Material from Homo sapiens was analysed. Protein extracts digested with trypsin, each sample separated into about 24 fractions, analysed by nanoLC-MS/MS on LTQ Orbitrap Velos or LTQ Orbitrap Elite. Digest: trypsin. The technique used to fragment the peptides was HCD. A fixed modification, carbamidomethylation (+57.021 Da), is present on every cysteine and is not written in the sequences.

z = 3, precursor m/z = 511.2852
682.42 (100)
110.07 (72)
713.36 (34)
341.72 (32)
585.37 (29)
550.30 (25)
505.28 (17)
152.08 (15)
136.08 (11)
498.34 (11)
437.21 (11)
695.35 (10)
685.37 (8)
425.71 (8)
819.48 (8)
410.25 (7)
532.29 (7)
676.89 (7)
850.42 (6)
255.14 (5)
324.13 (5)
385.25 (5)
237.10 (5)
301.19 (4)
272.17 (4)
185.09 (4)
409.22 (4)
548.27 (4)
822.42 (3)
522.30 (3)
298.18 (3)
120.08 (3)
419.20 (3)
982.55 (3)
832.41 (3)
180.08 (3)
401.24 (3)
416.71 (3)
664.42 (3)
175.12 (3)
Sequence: [Acetyl]-HGSIIYHPSILPR
Reliability: weak, 50%
Lower-ranked matches: [Acetyl]-HGSIIYHPSLLPR (weak, 50%)
These differ only by I and L, which have the same mass.
Precursor neutral mass: 1530.834 Da
Peaks accounted for (first sequence):
y6	682.42
immonium H	110.07
b6	713.36
y6^2+	341.72
y5	585.37
b5	550.30
precursor-18^3+	505.28
a1	152.08
immonium Y	136.08
y4	498.34
b4	437.21
b6-18	695.35
a6	685.37
b7^2+	425.71
y7	819.48
y7^2+	410.25
b5-18	532.29
y12^2+	676.89
b7	850.42
y2-17	255.14
b3	324.13
y3	385.25
b2	237.10
y2	272.17
internal-PS	185.09
a4	409.22
a7	822.42
a5	522.30
internal-PSI	298.18
b4-18	419.20
y8	982.55
b7-18	832.41
b1	180.08
y7-18^2+	401.24
b7-18^2+	416.71
y6-18	664.42
y1	175.12